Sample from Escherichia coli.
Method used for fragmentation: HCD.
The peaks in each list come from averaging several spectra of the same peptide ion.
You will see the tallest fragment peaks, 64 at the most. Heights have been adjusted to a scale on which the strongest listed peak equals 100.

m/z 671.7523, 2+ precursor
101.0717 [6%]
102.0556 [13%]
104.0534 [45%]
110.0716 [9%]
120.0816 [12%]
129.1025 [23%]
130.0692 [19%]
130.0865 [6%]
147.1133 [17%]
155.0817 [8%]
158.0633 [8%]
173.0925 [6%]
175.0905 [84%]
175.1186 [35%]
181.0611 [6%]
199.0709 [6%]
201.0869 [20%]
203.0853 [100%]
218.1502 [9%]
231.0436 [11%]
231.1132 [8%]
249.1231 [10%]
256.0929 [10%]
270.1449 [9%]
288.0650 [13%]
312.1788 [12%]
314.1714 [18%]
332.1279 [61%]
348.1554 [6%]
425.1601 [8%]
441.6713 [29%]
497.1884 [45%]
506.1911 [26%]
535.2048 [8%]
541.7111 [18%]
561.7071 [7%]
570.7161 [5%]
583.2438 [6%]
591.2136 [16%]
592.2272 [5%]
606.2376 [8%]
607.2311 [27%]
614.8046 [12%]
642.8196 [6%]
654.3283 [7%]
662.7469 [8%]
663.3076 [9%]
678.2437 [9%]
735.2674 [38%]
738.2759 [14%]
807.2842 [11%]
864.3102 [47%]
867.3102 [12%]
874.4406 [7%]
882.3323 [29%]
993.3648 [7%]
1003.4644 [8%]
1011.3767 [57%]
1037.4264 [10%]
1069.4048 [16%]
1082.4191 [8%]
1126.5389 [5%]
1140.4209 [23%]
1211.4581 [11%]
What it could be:
- MAEFGSC(+305.07)HR [99%]
Mods: glutathionylation on C7; Molecular formula: C52H79N17O19S3; Protein match: Threonine--tRNA ligase (thrS, P0A8M3); Residues the ladder does not order: S6-C7
Peak assignments: 175.1186 y1; 312.1788 y2; 807.2842 y4; 864.3102 y5; 1011.3767 y6; 506.1911 y6 2+; 1140.4209 y7; 570.7161 y7 2+; 1211.4581 y8; 606.2376 y8 2+; 203.0853 b2; 332.1279 b3; 993.3648 y6-H2O; 497.1884 y6-H2O 2+; 561.7071 y7-H2O 2+; 175.0905 a2; 662.7469 precursor-H2O 2+; 173.0925 internal AE-CO; 201.0869 internal AE; 348.1554 internal AEF; 102.0556 imm. E; 104.0534 imm. M; 110.0716 imm. H; 120.0816 imm. F